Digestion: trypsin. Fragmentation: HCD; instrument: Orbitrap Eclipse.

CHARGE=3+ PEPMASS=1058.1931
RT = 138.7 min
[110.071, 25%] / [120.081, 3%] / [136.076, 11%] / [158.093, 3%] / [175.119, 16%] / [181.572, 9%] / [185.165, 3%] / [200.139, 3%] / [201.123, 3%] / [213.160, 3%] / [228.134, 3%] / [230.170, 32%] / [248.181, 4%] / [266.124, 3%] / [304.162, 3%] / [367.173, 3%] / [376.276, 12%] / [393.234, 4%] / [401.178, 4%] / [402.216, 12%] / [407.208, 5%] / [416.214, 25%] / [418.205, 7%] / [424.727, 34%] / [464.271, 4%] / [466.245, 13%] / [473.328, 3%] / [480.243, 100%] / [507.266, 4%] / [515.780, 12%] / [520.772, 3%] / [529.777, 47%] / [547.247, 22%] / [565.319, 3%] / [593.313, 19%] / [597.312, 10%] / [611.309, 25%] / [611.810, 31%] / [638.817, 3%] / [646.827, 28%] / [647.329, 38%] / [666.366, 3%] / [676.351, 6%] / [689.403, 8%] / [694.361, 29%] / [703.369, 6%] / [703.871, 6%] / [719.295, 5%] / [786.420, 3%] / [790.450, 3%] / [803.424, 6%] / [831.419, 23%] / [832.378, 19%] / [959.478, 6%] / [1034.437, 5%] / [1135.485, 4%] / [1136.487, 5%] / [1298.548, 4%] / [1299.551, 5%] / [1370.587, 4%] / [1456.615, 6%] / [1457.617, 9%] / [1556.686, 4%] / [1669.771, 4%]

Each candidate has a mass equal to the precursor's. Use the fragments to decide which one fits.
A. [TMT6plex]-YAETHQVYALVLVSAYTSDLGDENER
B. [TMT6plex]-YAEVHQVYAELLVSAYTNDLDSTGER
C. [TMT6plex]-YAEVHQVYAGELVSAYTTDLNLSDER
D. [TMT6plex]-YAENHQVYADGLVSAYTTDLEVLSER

Candidate A.

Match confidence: 0.99
Matched peaks: 175.119 -> y1; 304.162 -> y2; 418.205 -> y3; 547.247 -> y4; 719.295 -> y6; 832.378 -> y7; 1034.437 -> y9; 1135.485 -> y10; 1298.548 -> y11; 1456.615 -> y13; 393.234 -> b1; 464.271 -> b2; 593.313 -> b3; 694.361 -> b4; 831.419 -> b5; 416.214 -> b5^2+; 959.478 -> b6; 480.243 -> b6^2+; 529.777 -> b7^2+; 611.309 -> b8^2+; 646.827 -> b9^2+; 703.369 -> b10^2+; 158.093 -> y1-17; 401.178 -> y3-17; 676.351 -> b4-18; 407.208 -> b5-18^2+; 520.772 -> b7-18^2+; 565.319 -> a3; 666.366 -> a4; 803.424 -> a5; 185.165 -> int LV-28; 200.139 -> int QV-28; 213.160 -> int LV; 228.134 -> int QV; 266.124 -> int HQ; 367.173 -> int THQ; 110.071 -> Imm-H; 136.076 -> Imm-Y; 230.170 -> intact tag; 611.810 -> b8^2+ 13C; 647.329 -> b9^2+ 13C; 703.871 -> b10^2+ 13C; 1299.551 -> y11 13C; 1457.617 -> y13 13C